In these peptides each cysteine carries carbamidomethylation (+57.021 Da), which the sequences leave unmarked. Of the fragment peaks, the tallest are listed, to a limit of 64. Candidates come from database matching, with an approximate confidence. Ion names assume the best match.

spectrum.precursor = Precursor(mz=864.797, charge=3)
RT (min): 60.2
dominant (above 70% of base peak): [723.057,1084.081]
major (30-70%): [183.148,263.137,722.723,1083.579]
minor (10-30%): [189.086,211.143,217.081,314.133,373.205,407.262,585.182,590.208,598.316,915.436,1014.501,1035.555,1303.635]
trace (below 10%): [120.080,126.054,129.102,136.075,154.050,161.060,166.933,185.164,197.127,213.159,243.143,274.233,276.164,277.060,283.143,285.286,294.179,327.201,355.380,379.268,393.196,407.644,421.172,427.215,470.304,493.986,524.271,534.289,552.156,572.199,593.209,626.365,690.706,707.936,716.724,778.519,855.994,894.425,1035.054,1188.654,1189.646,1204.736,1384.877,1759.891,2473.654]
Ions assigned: [(373.205, "y3"), (598.316, "y5"), (915.436, "y8"), (1014.501, "y9"), (1759.891, "y16"), (1035.054, "y19²⁺"), (1083.579, "y20²⁺"), (1188.654, "y22²⁺"), (217.081, "b2"), (314.133, "b3"), (427.215, "b4"), (524.271, "b5"), (1035.555, "b10"), (129.102, "y1-H2O"), (189.086, "a2"), (294.179, "int PPV"), (407.262, "int LPPV"), (1084.081, "y20²⁺ isotope")]
Potential peptides:
#1 SEPLPPVITTTTVNKVESTPQPEK (strong)
Modified residues: none | Molecular formula: C114H190N28O40 | Monoisotopic mass: 2591.3694 Da | Share of listed intensity explained: 45% | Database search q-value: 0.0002 | Precursor neutral mass: 2591.369 Da | Order not shown by the fragments: S1-E2, P6-I8, T11-K15, E17-T19, P20-Q21, P22-K24

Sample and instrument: Origin (species): Saccharomyces cerevisiae. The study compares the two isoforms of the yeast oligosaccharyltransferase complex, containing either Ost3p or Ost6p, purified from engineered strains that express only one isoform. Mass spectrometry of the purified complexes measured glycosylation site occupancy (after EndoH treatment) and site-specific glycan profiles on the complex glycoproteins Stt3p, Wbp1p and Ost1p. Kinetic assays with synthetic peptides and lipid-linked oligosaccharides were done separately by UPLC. Sample details: strain: BY4742 derivative; material: purified oligosaccharyltransferase complex; genotype: OST3 complex only (ost6 deletion, OST3 overexpression, OST4-1D4 tag); extract: tryptic peptides, EndoH deglycosylated. enzyme=trypsin. Instrument: Q Exactive; fragmentation: HCD.